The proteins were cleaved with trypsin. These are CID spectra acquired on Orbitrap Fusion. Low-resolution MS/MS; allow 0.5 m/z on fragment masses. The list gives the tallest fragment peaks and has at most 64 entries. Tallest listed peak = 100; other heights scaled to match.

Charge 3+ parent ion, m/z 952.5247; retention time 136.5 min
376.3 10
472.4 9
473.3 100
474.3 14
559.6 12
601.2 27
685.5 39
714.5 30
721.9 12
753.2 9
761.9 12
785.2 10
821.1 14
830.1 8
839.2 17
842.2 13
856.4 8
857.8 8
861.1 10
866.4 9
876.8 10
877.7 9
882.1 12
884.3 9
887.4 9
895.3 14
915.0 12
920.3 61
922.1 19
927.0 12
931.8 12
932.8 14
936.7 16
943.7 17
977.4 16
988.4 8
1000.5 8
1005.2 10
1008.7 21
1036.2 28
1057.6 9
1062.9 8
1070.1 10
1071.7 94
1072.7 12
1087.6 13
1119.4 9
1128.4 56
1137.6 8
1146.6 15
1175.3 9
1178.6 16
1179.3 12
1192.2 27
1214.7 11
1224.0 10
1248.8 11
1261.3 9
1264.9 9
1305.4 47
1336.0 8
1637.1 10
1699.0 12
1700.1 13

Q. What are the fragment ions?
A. 376.3 is y1; 473.3 is y2; 601.2 is y3; 714.5 is y4; 856.4 is y6; 685.5 is b5; 1008.7 is b8; 1264.9 is b10; 1336.0 is b11; 1000.5 is b17^2; 1036.2 is b18^2; 1071.7 is b19^2; 1128.4 is b20^2; 1192.2 is b21^2; 1175.3 is y20-18^2; 927.0 is b16-18^2; 1119.4 is b20-18^2; 474.3 is y2 isotope

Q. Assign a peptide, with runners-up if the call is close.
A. [TMT6plex]-ATSPVPLIQQADGEFSEAALQPK[TMT6plex]
Confidence: 99%
Could also be: -

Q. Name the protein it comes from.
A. Rho GTPase-activating protein 17 (PAPYR_1046, A0ABQ8UU91), residues 234 to 256.

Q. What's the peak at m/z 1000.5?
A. m/z 1000.5 is identified as b17^2, representing the first 17 residues (ATSPVPLIQQADGEFSE), charge 2+.